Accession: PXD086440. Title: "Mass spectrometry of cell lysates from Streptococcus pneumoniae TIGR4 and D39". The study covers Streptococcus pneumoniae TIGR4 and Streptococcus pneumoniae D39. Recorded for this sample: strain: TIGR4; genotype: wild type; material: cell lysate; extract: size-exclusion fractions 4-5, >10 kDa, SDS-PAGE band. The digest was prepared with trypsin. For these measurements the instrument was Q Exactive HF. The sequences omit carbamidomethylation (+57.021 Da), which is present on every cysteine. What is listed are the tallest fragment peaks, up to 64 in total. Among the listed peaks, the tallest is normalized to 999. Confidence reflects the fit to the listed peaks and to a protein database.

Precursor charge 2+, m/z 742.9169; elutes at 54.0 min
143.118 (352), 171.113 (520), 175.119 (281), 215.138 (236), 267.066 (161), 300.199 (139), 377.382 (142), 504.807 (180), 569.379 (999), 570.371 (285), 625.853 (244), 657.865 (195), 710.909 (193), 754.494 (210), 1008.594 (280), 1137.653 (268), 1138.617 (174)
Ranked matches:
- AVLEGM(+15.99)NGKPVVVR - 90%
Chemical formula: C64H113N19O19S | Theoretical neutral mass: 1483.8181 Da | Error: +0.8 ppm | Share of listed intensity explained: 58% | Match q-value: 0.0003 | Residues the ladder does not order: A1-V2, L3-N7, G8-K9, P10-V13
Matched peaks: {"175.119": "y1", "569.379": "y5", "754.494": "y7", "657.865": "y12²⁺", "171.113": "b2", "1008.594": "y10-CH4SO", "143.118": "a2"}